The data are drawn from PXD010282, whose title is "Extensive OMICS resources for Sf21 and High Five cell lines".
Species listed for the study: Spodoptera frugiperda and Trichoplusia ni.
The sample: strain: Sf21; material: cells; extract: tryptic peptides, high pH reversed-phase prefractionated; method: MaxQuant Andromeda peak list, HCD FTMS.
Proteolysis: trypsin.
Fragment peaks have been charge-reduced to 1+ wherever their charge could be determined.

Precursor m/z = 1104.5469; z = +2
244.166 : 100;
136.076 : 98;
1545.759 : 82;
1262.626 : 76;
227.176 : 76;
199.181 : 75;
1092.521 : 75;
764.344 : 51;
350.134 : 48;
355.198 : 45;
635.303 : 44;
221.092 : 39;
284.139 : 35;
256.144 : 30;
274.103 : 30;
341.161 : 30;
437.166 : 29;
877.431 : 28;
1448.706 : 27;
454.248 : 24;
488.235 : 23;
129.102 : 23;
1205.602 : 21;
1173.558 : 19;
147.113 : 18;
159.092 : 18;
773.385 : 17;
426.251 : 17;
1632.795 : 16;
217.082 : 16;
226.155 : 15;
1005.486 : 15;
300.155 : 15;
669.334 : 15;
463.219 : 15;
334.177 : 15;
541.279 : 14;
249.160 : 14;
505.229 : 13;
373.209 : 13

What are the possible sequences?
LLYGESPWGLSQIEFDEPK
Estimated confidence: 99%
Also possible: none close

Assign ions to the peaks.
129.102 y1-H2O, 136.076 imm(Y), 147.113 y1, 159.092 imm(W), 199.181 a2, 217.082 int(ES), 221.092 int(YG), 226.155 y2-H2O, 227.176 b2, 244.166 y2, 256.144 int(PW-CO), 274.103 int(GES), 284.139 int(PW), 334.177 int(LYG), 341.161 int(PWG), 350.134 int(YGE), 355.198 y3-H2O, 373.209 y3, 437.166 int(YGES), 454.248 int(PWGL), 463.219 int(LYGE), 488.235 y4, 505.229 int(IEFD), 541.279 int(PWGLS), 635.303 y5, 669.334 int(PWGLSQ), 764.344 y6, 773.385 y13^2, 877.431 y7, 1005.486 y8, 1092.521 y9, 1205.602 y10, 1262.626 y11, 1448.706 y12, 1545.759 y13, 1632.795 y14

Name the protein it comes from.
Acetyl-CoA carboxylase isoform X1 (LOC118280471, A0A9R0E1S2, Spodoptera frugiperda), residues 507 to 525; it is shared, with other genes numbering 2.

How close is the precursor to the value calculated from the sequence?
The m/z calculates to 1104.5466, so the error is +0.3 ppm.

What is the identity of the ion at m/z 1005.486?
For m/z 1005.486, the assignment is y8: the last 8 residues (QIEFDEPK), charge 1+.

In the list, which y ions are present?
y1, y2, y3, y4, y5, y6, y7, y8, y9, y10, y11, y12, y13 and y14.